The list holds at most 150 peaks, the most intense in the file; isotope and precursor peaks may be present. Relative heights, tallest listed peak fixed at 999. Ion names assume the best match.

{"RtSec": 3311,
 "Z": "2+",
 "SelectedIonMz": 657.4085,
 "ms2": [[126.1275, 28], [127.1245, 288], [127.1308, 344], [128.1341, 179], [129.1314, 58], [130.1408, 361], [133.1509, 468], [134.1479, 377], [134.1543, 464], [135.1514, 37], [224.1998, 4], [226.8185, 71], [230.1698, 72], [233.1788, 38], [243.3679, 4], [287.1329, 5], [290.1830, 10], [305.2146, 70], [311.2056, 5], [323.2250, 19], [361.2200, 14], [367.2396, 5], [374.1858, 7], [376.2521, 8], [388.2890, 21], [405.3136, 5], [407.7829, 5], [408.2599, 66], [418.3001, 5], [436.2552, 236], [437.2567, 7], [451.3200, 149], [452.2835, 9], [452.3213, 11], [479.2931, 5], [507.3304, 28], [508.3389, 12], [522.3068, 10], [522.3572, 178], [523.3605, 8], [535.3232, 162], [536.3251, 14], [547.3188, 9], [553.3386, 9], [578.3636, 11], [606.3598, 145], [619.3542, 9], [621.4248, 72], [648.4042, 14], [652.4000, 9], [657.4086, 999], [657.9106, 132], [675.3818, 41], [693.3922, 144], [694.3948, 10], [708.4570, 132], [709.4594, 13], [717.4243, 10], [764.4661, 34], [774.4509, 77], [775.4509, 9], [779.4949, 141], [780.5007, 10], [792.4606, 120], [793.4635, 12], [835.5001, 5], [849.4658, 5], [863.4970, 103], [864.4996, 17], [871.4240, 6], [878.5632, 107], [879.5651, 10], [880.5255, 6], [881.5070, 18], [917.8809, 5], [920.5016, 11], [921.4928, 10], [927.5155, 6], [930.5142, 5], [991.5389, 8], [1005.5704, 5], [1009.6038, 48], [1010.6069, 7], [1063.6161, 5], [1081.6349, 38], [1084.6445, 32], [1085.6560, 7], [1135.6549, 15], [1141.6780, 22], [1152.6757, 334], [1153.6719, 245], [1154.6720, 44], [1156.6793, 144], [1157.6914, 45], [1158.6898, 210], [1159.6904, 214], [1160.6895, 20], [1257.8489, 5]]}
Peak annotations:
126.1275: reporter ion
127.1245: reporter ion
127.1308: reporter ion
128.1341: reporter ion
129.1314: reporter ion
130.1408: reporter ion
133.1509: reporter ion
134.1479: reporter ion
134.1543: reporter ion
135.1514: reporter ion
305.2146: cleaved tag
408.2599: a1
436.2552: b1
437.2567: b1 iso1
451.3200: y1
452.3213: y1 iso1
507.3304: a2
522.3572: y2
523.3605: y2 iso1
535.3232: b2
536.3251: b2 iso1
578.3636: a3
606.3598: b3
621.4248: y3
648.4042: parent-18(2+)
657.4086: parent(2+)
657.9106: parent(2+) iso1
675.3818: b4-18
693.3922: b4
694.3948: b4 iso1
708.4570: y4
709.4594: y4 iso1
764.4661: a5
774.4509: b5-18
775.4509: b5-18 iso1
779.4949: y5
780.5007: y5 iso1
792.4606: b5
793.4635: b5 iso1
835.5001: a6
863.4970: b6
864.4996: b6 iso1
878.5632: y6
879.5651: y6 iso1
Call: [+304.2071]-MVASVAK[+304.2071]
Assignment confidence: very high
Formula: C46[13C]14H106N10[15N]4O15S | Theoretical neutral mass: 1312.8034 Da | Error: -0.7 ppm | Bond coverage: 6 of 6 | Residues the ladder does not order: none

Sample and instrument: The enzyme used for digestion was trypsin. Instrument: Orbitrap Fusion Lumos.